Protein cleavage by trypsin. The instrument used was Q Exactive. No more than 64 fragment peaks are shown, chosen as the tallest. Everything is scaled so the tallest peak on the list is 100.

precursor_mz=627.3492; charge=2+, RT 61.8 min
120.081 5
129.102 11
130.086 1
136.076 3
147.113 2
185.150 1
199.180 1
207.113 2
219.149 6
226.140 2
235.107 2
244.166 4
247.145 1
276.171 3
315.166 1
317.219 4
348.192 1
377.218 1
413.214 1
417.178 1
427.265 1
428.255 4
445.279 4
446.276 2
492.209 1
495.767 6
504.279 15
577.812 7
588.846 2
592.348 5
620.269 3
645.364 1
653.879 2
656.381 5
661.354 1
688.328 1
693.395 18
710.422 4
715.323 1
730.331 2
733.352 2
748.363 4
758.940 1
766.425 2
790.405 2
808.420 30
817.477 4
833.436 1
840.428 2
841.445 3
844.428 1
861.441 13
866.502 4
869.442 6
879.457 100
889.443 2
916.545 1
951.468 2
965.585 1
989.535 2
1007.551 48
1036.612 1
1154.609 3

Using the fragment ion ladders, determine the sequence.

The neutral mass calculated from the precursor m/z 627.3492 and charge 2+ is 1252.684 Da.

Take water plus a proton (19.018) as the start and read the y series from the C-terminus:
y1 147.113: +128.095 = K
y3 317.219: +170.106 = a gap that could be A + V, or G + L/I
y4 445.279: +128.060 = Q
y5 592.348: +147.069 = F
y6 693.395: +101.047 = T
y7 808.420: +115.025 = D
y8 879.457: +71.037 = A
y9 1007.551: +128.094 = K
y10 1154.609: +147.058 = F
The gap from the last y ion to the whole peptide (MH+) is 99.08, which corresponds to V

From the N-terminus, the b series, with one proton (1.007) as its origin:
b2 247.145: +246.138 = a gap that could be F + V
b4 446.276: +199.131 = a gap that could be A + K

The steps fix VFKADTFQ<170.106>K, where a mass stands for residues that they leave open.

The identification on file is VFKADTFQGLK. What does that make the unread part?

170.106 Da is GL, whose residues add up to 170.106.
Whole peptide: calculated 1252.682 Da, measured 1252.684.

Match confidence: 99%
Peak annotations: y8 = 879.457; y9 = 1007.551; y7 = 808.420; y6 = 693.395; y9++ = 504.279; y8-H2O = 861.441; y1-H2O = 129.102; y10++ = 577.812; y9-NH3++ = 495.767; a2 = 219.149; y5 = 592.348; imm F = 120.081; y3 = 317.219; y4 = 445.279; y4-NH3 = 428.255; y10 = 1154.609; int FK = 276.171; y9-H2O = 989.535; y7-H2O = 790.405; y1 = 147.113; b4 = 446.276; int KAD = 315.166; y4-H2O = 427.265; int DTFQ = 492.209; b2 = 247.145; y1-NH3 = 130.086